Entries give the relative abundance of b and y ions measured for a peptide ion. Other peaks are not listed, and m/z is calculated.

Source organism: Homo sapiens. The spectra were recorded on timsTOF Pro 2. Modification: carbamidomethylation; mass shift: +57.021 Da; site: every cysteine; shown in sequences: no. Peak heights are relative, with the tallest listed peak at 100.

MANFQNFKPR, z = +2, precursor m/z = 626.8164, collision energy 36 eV
(547.335;100) [y4] (317.128;84) [b3] (272.172;78) [y2]
(661.378;66) [y5] (1121.585;50) [y9] (1078.514;42) [b9]
(1050.548;38) [y8] (592.255;34) [b5] (789.437;32) [y6]
(936.505;31) [y7] (400.267;6) [y3]

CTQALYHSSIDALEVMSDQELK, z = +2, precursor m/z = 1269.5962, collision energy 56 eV
(574.265;100) [b5] (874.388;92) [b7] (949.466;85) [y8]
(632.325;62) [y5] (850.398;62) [y7]

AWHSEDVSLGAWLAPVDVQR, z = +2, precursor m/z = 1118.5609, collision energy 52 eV
(784.431;100) [y7] (713.394;97) [y6] (395.183;64) [b3]
(611.257;64) [b5] (897.515;61) [y8] (402.246;61) [y3]
(1523.728;48) [b14] (726.284;45) [b6] (1025.469;42) [b9]
(1154.632;34) [y10] (825.353;29) [b7]

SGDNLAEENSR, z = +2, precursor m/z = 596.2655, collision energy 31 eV
(705.316;100) [y6] (374.131;98) [b4] (1017.412;86) [b10]
(818.400;80) [y7] (816.337;73) [b8] (634.279;59) [y5]
(487.215;41) [b5] (505.237;21) [y4]